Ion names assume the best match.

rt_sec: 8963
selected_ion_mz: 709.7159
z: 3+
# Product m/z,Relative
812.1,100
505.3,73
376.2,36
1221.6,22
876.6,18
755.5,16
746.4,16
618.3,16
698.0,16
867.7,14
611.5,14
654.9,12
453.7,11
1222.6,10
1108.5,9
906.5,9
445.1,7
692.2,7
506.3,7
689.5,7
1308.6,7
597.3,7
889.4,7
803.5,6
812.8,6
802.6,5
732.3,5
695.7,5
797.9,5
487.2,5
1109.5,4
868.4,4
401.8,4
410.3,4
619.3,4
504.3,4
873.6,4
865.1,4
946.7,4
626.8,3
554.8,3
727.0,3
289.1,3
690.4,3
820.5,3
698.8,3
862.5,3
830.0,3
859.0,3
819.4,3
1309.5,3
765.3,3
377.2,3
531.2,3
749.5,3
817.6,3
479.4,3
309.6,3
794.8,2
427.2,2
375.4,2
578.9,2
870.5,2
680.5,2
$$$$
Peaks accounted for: 376.2 -> y1 | 505.3 -> y2 | 618.3 -> y3 | 309.6 -> y3++ | 732.3 -> y4 | 819.4 -> y5 | 410.3 -> y5++ | 906.5 -> y6 | 453.7 -> y6++ | 873.6 -> y13++ | 1108.5 -> b9 | 554.8 -> b9++ | 1221.6 -> b10 | 611.5 -> b10++ | 1308.6 -> b11 | 654.9 -> b11++ | 698.0 -> b12++ | 755.5 -> b13++ | 812.1 -> b14++ | 876.6 -> b15++ | 746.4 -> b13-H2O++ | 867.7 -> b15-H2O++ or b15-NH3++ | 377.2 -> y1 M+1 | 506.3 -> y2 M+1 | 619.3 -> y3 M+1 | 1109.5 -> b9 M+1 | 1222.6 -> b10 M+1 | 1309.5 -> b11 M+1
Best hit: AFYAELYHIISSNLEK(+229.16)
How sure: 0.99
Modifications: a TMT 6/10/11-plex tag on K16 | Backbone bonds with an ion: 8 of 15 | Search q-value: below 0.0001 | Taxon: Homo sapiens | Precursor neutral mass: 2126.126 Da

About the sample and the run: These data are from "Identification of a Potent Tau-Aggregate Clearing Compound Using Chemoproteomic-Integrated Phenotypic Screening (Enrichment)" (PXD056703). The material is from Homo sapiens. Sample details: strain: SH-SY5Y; material: cell lysate; extract: streptavidin enrichment of probe-labelled proteins. The protease here was trypsin. Data were collected with CID fragmentation on Orbitrap Fusion Lumos. Expect fragment mass errors of up to 0.5 m/z.